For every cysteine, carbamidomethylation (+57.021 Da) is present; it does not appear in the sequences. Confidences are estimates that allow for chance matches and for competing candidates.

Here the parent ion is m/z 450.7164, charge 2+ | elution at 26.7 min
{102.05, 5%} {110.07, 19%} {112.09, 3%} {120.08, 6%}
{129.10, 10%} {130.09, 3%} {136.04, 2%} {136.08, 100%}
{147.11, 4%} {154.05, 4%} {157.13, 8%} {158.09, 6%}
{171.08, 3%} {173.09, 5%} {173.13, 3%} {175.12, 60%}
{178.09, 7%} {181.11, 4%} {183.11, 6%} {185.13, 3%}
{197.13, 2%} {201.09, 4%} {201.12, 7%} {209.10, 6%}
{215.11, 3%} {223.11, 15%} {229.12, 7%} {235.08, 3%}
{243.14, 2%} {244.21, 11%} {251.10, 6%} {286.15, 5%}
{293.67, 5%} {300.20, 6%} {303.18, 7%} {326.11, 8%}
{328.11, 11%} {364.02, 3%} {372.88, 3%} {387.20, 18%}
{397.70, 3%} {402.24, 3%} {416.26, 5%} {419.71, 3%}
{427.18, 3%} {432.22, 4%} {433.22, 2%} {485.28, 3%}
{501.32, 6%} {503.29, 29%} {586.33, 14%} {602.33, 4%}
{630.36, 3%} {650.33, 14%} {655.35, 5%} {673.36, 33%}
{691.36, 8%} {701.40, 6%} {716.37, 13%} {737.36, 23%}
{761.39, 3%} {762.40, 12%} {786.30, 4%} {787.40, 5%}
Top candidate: YSM[Oxidation]SLQR
P(correct): 99%
Modifications: oxidation on M3; Chemical formula: C37H61N11O13S; Precursor error: +1.3 ppm; Matched intensity: 58%; Protein: Protein arginine N-methyltransferase (EHI_158560, C4M7H0); Taxon: Entamoeba histolytica
Fragment annotation:
112.09  imm(R-NH3)
136.08  imm(Y)
158.09  y1-NH3
173.13  int. SL-CO
175.12  y1
183.11  int. SL-H2O
201.12  int. SL
223.11  a2
235.08  int. SM[Oxidation]
243.14  y4-H2O(2+)
251.10  b2
286.15  y2-NH3
303.18  y2
416.26  y3
485.28  y4-H2O
503.29  y4
586.33  y5-CH4SO
650.33  y5
673.36  y6-CH4SO
737.36  y6
Looks chimeric with: EAAEVQVR (2+), giving b2 201.09, y3 402.24, y4 501.32, y5 630.36, y6 701.40

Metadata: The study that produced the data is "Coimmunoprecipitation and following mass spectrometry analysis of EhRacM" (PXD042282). Organism(s): Entamoeba histolytica HM-1:IMSS. DSP crosslinking, anti-HA agarose immunoprecipitation, HA-peptide elution; SP3 cleanup, reduction/alkylation, on-bead trypsin digestion; nanoLC C18 reverse-phase, Orbitrap Fusion Lumos DDA with HCD; Mascot/Scaffold search. Conditions of this sample: strain: HM-1:IMSS; material: trophozoites; genotype: HA-EhRacM overexpression; treatment: DSP crosslinking; medium: BIS medium; extract: anti-HA co-immunoprecipitation eluate. The protease used was trypsin. What were the spectra measured on? Orbitrap Fusion Lumos.